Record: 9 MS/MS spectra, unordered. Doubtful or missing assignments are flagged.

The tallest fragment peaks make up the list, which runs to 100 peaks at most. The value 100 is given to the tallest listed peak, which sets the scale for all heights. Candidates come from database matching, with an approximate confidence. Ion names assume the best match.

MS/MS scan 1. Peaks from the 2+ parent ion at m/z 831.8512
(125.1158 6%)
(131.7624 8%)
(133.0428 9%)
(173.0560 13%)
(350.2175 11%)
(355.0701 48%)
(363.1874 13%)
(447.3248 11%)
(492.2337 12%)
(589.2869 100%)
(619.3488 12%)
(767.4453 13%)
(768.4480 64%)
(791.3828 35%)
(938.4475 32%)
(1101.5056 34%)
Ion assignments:
ion	m/z
imm C(cam)	133.0428
b2	173.0560
y3	363.1874
y4	492.2337
y5	589.2869
y7	791.3828
y8	938.4475
y9	1101.5056
Interpretation: N(+0.98)GC(+57.02)TQYFTTPESEK
P(correct): 90%

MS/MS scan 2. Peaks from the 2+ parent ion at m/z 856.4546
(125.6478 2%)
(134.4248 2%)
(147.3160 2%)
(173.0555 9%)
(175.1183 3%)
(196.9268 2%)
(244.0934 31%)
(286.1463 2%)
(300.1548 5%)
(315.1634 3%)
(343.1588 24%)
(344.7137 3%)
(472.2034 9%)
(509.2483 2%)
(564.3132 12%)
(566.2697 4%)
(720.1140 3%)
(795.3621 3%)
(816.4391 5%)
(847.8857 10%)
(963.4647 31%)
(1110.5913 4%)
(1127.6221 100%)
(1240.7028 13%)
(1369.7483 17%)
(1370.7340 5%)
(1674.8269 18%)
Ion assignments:
ion	m/z
b1	173.0555
y1	175.1183
b2	244.0934
AVE internal	300.1548
a3	315.1634
b3	343.1588
b4	472.2034
y9 2+	564.3132
y6	816.4391
y9-NH3	1110.5913
y9	1127.6221
y10	1240.7028
y11	1369.7483
Interpretation: (+43.01)-EAVELPLTHVELYR
P(correct): 90%

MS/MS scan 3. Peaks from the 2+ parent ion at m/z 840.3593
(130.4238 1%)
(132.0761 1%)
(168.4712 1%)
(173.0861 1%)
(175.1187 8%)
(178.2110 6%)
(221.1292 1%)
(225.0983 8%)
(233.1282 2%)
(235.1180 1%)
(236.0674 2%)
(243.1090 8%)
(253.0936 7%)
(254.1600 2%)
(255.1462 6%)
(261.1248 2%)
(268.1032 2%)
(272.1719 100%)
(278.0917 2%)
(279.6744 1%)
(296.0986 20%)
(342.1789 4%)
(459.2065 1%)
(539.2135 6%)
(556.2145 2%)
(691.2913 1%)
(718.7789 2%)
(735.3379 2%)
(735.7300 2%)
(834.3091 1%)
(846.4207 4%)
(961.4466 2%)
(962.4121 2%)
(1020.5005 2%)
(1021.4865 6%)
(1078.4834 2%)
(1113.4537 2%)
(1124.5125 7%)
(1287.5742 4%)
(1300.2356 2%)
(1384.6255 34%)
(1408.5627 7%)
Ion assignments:
ion	m/z
y1	175.1187
PY-CO internal	233.1282
HP internal	235.1180
y2-H2O	254.1600
y2-NH3	255.1462
PY internal	261.1248
a2	268.1032
y2	272.1719
b2-H2O	278.0917
b2	296.0986
PYYD internal	539.2135
b4	556.2145
b6	834.3091
y7	846.4207
y8	961.4466
y9	1124.5125
y10	1287.5742
y11	1384.6255
b11	1408.5627
Interpretation: (+43.01)-DHPYYDTIMNDPR
P(correct): 85%

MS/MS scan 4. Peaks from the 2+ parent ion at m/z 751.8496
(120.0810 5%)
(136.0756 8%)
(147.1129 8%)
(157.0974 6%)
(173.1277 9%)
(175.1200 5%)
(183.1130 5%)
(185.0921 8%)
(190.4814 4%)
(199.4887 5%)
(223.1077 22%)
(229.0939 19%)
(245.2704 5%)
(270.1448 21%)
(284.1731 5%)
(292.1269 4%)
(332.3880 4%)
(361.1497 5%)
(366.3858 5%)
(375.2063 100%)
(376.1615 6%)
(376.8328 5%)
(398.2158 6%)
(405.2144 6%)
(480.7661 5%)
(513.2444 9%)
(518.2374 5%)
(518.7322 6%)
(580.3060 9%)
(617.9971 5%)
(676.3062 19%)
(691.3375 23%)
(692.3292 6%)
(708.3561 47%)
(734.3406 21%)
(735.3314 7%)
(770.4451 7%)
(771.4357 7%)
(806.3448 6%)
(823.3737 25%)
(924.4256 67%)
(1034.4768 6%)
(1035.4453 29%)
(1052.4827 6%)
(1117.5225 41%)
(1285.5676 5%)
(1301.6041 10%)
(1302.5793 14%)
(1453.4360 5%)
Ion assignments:
ion	m/z
imm F	120.0810
imm Y	136.0756
y1	147.1129
a2	173.1277
b2-H2O	183.1130
b3-H2O	270.1448
y2	284.1731
y3	398.2158
y4	513.2444
y8-NH3 2+	518.2374
y5	676.3062
y6-NH3	806.3448
y6	823.3737
y7	924.4256
y8-H2O	1034.4768
y8-NH3	1035.4453
y8	1052.4827
y10-NH3	1285.5676
y10	1302.5793
Interpretation: LSSYQTFYN(+0.98)NHK
P(correct): 95%

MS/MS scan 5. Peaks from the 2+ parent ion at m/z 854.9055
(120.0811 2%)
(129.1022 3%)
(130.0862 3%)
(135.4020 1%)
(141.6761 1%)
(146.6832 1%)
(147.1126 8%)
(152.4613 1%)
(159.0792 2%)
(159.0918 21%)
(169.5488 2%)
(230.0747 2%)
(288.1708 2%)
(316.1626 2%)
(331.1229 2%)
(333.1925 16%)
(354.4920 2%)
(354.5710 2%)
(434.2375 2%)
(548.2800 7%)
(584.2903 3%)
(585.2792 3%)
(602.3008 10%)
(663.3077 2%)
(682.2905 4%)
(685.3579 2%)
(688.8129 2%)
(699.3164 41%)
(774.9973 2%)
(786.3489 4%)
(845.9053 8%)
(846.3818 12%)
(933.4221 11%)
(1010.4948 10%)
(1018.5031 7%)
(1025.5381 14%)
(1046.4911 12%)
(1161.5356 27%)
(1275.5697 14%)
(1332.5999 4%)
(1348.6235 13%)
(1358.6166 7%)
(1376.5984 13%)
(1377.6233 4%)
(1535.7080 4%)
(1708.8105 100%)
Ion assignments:
ion	m/z
imm F	120.0811
y1-H2O	129.1022
y1-NH3	130.0862
y1	147.1126
imm W	159.0918
NN(+0.98) internal	230.0747
y2-NH3	316.1626
DNT internal	331.1229
y2	333.1925
y3	434.2375
y4	548.2800
b5	584.2903
y5	663.3077
b6-NH3	682.2905
b12 2+	688.8129
b6	699.3164
b7	786.3489
p-H2O 2+	845.9053
p-NH3 2+	846.3818
b8	933.4221
y8	1010.4948
a9	1018.5031
b9	1046.4911
b10	1161.5356
b11	1275.5697
b12-H2O	1358.6166
p	1708.8105
Interpretation: RQNANN(+0.98)SFIDNTWK
P(correct): 95%

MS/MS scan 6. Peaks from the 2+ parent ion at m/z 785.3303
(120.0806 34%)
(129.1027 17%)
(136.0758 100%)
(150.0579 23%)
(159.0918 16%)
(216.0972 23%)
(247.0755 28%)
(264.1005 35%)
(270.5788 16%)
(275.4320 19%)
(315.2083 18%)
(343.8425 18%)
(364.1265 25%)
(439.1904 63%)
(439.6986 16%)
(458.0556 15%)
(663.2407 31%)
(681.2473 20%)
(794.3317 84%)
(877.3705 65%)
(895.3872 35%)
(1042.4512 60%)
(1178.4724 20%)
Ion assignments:
ion	m/z
imm F	120.0806
imm Y	136.0758
y1	150.0579
TN internal	216.0972
y2-NH3	247.0755
y2	264.1005
b3-H2O	364.1265
b8-H2O 2+	439.1904
b6-H2O	663.2407
b6	681.2473
b7	794.3317
b8-H2O	877.3705
b8	895.3872
b9	1042.4512
Interpretation: EHDPSDITFYTNM
P(correct): 99%

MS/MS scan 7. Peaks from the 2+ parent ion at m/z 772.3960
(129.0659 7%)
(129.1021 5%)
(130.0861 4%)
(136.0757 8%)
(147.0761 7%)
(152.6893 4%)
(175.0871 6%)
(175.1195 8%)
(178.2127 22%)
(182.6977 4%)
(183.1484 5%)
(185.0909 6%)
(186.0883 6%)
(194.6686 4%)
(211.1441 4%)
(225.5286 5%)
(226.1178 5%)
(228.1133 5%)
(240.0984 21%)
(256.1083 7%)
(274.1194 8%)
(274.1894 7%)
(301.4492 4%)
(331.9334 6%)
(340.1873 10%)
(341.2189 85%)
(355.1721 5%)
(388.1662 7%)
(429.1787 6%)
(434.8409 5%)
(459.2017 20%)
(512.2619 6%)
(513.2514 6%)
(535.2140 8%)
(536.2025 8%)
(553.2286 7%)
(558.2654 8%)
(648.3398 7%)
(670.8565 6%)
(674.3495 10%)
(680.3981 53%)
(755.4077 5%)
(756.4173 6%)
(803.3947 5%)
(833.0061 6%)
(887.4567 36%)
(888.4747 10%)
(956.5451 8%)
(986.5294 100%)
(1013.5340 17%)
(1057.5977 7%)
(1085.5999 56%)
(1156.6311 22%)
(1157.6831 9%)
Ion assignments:
ion	m/z
y1	175.1195
b3	186.0883
b4	388.1662
b5	459.2017
b6	558.2654
y12-H2O 2+	670.8565
y7-NH3	755.4077
y8	887.4567
y9	986.5294
y10	1085.5999
y11	1156.6311
Interpretation: GGAW(+15.99)AVVDPSVNSLR
P(correct): 40%

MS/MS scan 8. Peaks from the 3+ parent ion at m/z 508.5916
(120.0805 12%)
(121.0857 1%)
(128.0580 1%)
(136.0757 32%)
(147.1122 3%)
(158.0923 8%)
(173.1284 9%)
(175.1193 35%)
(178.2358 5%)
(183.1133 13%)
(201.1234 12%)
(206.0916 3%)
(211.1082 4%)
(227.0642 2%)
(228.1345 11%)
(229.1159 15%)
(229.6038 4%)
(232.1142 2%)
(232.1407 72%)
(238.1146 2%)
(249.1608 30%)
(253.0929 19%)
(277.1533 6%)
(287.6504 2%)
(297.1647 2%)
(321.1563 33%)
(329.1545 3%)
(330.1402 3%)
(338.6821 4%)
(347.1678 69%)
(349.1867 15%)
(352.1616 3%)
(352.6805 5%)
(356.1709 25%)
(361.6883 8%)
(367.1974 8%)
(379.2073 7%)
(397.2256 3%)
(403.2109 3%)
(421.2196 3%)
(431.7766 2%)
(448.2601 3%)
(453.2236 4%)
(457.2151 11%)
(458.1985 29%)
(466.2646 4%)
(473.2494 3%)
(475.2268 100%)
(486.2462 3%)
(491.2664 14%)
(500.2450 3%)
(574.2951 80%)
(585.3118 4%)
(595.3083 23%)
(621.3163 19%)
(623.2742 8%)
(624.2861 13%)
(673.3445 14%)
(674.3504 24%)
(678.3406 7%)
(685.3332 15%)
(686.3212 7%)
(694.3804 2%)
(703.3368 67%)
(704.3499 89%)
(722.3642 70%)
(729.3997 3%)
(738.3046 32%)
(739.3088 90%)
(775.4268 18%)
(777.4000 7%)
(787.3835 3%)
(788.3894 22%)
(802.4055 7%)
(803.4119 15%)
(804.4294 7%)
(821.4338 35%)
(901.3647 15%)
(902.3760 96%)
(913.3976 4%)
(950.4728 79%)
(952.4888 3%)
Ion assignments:
ion	m/z
imm F	120.0805
imm F 13C	121.0857
y1-NH3	158.0923
TV-CO internal	173.1284
y1	175.1193
TV-H2O internal	183.1133
TV internal	201.1234
VQ internal	228.1345
y4-NH3 2+	229.6038
y2	232.1407
y4 2+	238.1146
y5 2+	287.6504
y3-H2O	329.1545
y3-NH3	330.1402
y3	347.1678
b7-H2O 2+	352.6805
b3	356.1709
b7 2+	361.6883
PPAT internal	367.1974
AHPP internal	403.2109
b4	453.2236
y4-H2O	457.2151
y4-NH3	458.1985
PPATV internal	466.2646
y4	475.2268
y5	574.2951
PPATVE internal	595.3083
b6	621.3163
y6-H2O	685.3332
y6	703.3368
b7-H2O	704.3499
b7	722.3642
y7	802.4055
b8-H2O	803.4119
b8	821.4338
b9	950.4728
Interpretation: FAHPPATVEVQN(+0.98)GR
P(correct): 99%

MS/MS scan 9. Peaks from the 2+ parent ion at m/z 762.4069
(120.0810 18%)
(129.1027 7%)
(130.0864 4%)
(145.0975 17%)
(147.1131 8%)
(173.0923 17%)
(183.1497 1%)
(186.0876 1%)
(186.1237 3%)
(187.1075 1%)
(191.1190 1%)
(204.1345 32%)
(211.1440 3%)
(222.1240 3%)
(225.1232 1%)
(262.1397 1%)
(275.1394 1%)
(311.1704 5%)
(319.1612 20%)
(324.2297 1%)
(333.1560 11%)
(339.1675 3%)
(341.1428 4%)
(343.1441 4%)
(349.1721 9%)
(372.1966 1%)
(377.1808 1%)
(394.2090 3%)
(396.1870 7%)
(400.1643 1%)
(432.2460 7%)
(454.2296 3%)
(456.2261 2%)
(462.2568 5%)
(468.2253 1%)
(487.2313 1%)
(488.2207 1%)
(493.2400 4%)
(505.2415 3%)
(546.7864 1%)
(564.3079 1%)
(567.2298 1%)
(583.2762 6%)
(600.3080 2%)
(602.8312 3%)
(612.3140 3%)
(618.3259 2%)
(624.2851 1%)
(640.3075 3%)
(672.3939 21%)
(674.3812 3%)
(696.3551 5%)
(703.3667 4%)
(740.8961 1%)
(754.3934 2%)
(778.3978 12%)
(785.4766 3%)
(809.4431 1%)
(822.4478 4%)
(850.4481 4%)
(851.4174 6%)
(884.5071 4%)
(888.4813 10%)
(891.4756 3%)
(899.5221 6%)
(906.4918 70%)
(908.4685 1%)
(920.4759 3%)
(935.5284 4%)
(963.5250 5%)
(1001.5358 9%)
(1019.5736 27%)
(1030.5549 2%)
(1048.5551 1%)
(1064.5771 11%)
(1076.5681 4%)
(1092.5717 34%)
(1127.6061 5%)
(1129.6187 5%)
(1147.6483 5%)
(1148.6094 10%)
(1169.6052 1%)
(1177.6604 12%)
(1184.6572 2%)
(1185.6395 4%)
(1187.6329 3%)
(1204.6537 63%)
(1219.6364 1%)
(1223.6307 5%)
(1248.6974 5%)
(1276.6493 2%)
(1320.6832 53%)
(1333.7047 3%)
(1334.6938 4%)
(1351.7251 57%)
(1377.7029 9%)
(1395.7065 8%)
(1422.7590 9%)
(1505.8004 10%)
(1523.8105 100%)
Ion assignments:
ion	m/z
imm F	120.0810
y1-H2O	129.1027
y1-NH3	130.0864
a2	145.0975
y1	147.1131
b2	173.0923
LP-CO internal	183.1497
GQ internal	186.0876
y2-H2O	186.1237
y2-NH3	187.1075
y2	204.1345
LP internal	211.1440
y3	319.1612
LPI internal	324.2297
FGQ internal	333.1560
b4	377.1808
y4	432.2460
b5-H2O	487.2313
b5	505.2415
y5	583.2762
y11 2+	602.8312
b6	618.3259
y6	696.3551
y13-NH3 2+	703.3667
y7	809.4431
y8-H2O	888.4813
y8	906.4918
y9	1019.5736
a10	1064.5771
b10	1092.5717
y10-H2O	1129.6187
y11	1204.6537
b12	1320.6832
y12-H2O	1333.7047
y12-NH3	1334.6938
y12	1351.7251
b13	1377.7029
y13	1422.7590
p	1523.8105
Interpretation: TAFGQLPILEIDGK with a sodium ion in place of a proton (+21.982 Da) (unlocalised)
P(correct): 90%

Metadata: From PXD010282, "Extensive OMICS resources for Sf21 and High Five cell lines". Species in the dataset: Spodoptera frugiperda and Trichoplusia ni. The protease here was trypsin. Processing: isotope clusters collapsed and converted to charge 1; other peaks left as measured.